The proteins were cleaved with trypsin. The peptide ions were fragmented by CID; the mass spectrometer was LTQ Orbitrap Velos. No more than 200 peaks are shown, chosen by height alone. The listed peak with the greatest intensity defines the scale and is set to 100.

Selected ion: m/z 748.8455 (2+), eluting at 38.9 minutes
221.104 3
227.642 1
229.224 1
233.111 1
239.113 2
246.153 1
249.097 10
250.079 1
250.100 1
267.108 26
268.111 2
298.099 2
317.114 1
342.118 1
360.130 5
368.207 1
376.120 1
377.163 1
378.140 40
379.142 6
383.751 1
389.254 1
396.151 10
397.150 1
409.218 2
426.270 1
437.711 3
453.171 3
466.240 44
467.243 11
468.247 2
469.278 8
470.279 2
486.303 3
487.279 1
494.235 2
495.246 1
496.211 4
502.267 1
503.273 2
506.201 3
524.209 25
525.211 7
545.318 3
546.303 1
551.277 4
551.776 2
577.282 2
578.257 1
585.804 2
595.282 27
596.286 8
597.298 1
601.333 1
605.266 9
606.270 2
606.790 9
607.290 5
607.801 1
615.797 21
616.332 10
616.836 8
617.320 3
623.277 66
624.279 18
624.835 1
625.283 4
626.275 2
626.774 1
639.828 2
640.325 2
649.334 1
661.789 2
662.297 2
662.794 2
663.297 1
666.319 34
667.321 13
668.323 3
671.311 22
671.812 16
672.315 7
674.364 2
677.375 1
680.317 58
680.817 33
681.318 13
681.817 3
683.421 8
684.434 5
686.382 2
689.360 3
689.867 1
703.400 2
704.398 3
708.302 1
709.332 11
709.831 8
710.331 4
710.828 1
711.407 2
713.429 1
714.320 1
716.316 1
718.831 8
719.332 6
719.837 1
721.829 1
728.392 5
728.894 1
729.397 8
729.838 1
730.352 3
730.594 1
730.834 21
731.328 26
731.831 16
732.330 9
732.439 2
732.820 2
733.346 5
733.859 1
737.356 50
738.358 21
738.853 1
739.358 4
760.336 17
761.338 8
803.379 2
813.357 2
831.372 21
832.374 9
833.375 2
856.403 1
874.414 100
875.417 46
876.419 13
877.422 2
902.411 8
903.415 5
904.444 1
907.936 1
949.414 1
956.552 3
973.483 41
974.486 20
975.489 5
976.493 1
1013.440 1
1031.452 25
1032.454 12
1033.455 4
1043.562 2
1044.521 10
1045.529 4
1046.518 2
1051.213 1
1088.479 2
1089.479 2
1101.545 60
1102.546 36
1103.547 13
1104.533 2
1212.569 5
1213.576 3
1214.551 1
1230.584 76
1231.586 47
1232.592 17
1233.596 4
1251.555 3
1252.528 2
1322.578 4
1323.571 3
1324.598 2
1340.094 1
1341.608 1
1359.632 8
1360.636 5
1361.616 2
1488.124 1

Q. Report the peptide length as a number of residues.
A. Peptide length = 14 residues.

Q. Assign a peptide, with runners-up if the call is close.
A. HEQ(deam)GAVHAAEGYAR (99%)

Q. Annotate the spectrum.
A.
246.15	y2
409.22	y3
466.24	y4
595.28	y5
666.32	y6
737.36	y7
874.41	y8
437.71	y8++
973.48	y9
1044.52	y10
1101.55	y11
551.28	y11++
1230.58	y12
615.80	y12++
1359.63	y13
680.32	y13++
267.11	b2
396.15	b3
453.17	b4
524.21	b5
623.28	b6
760.34	b7
831.37	b8
902.41	b9
1031.45	b10
1088.48	b11
626.28	b12++
1322.58	b13
661.79	b13++
578.26	y5-NH3
856.40	y8-H2O
1212.57	y12-H2O
606.79	y12-H2O++
1341.61	y13-H2O
671.31	y13-H2O++
249.10	b2-H2O
378.14	b3-H2O
506.20	b5-H2O
605.27	b6-H2O
813.36	b8-H2O
1013.44	b10-H2O
239.11	a2
496.21	a5
803.38	a8
250.10	b2-H2O isotope
268.11	b2 isotope
379.14	b3-H2O isotope
397.15	b3 isotope
467.24	y4 isotope
468.25	y4 2nd isotope
525.21	b5 isotope
551.78	y11++ isotope
596.29	y5 isotope
606.27	b6-H2O isotope
607.29	y12-H2O++ isotope
624.28	b6 isotope
625.28	b6 2nd isotope
626.77	b12++ isotope
667.32	y6 isotope
668.32	y6 2nd isotope
671.81	y13-H2O++ isotope
672.32	y13-H2O++ 2nd isotope
680.82	y13++ isotope
681.32	y13++ 2nd isotope
681.82	y13++ 3rd isotope
738.36	y7 isotope
739.36	y7 2nd isotope
761.34	b7 isotope
832.37	b8 isotope
833.38	b8 2nd isotope
875.42	y8 isotope
876.42	y8 2nd isotope
877.42	y8 3rd isotope
903.42	b9 isotope
974.49	y9 isotope
975.49	y9 2nd isotope
976.49	y9 3rd isotope
1032.45	b10 isotope
1033.46	b10 2nd isotope
1045.53	y10 isotope
1089.48	b11 isotope
1102.55	y11 isotope
1103.55	y11 2nd isotope
1213.58	y12-H2O isotope
1231.59	y12 isotope
1232.59	y12 2nd isotope
1233.60	y12 3rd isotope
1323.57	b13 isotope
1360.64	y13 isotope

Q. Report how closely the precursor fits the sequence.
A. Theory gives m/z 748.8475; the error is then -2.6 ppm.